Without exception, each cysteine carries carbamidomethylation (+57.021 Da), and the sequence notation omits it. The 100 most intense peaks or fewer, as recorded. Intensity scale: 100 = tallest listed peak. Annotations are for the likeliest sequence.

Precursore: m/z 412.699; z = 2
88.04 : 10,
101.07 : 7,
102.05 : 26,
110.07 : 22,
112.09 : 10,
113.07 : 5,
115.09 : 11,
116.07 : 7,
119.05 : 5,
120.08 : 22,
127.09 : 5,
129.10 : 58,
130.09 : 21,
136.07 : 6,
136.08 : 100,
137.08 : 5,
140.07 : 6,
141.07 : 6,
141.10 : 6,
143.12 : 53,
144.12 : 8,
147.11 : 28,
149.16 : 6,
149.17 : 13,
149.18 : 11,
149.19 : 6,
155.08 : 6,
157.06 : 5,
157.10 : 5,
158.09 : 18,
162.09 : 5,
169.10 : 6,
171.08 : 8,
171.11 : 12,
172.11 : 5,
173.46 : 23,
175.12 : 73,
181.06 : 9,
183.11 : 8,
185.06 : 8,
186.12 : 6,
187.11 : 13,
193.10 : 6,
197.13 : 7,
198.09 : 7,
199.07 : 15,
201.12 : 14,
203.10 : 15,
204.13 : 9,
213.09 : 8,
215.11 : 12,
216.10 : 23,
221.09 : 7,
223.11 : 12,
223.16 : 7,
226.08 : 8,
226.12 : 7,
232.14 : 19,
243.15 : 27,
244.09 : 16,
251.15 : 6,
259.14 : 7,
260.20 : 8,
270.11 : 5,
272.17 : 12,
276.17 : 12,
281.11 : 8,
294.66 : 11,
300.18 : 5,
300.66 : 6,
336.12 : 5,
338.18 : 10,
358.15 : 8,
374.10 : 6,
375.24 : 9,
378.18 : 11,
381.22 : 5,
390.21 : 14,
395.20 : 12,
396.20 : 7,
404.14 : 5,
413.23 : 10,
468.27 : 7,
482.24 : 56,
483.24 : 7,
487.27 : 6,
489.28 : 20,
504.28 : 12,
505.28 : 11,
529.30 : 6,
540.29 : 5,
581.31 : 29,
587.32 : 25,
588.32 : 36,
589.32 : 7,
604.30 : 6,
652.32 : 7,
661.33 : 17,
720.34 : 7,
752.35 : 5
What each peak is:
- imm E, 102.05
- imm R-NH3, 112.09
- imm Y, 136.08
- imm Y isotope, 137.08
- y1-NH3, 158.09
- y1, 175.12
- y2-NH3, 215.11
- a2, 216.10
- b2-H2O, 226.08
- y2, 232.14
- b2, 244.09
- y3-NH3, 378.18
- y3, 395.20
- y4, 482.24
- y4 isotope, 483.24
- y5, 581.31
Peptide: NEVSYGR (confidence 95%)
Elemental formula: C34H53N11O13
Cleavages seen: 5 of 6
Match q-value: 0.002
Residues whose order the peaks leave open: N1-E2

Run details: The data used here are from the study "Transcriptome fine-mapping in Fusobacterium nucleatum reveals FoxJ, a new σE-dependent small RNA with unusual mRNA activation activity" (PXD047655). The biological material was derived from Fusobacterium nucleatum subsp. nucleatum ATCC 23726. Sample details: strain: ATCC 23726; material: cells; genome: NZ_CP028109.1. Enzyme used for proteolysis: trypsin. Fragmentation: HCD; instrument: Orbitrap Fusion.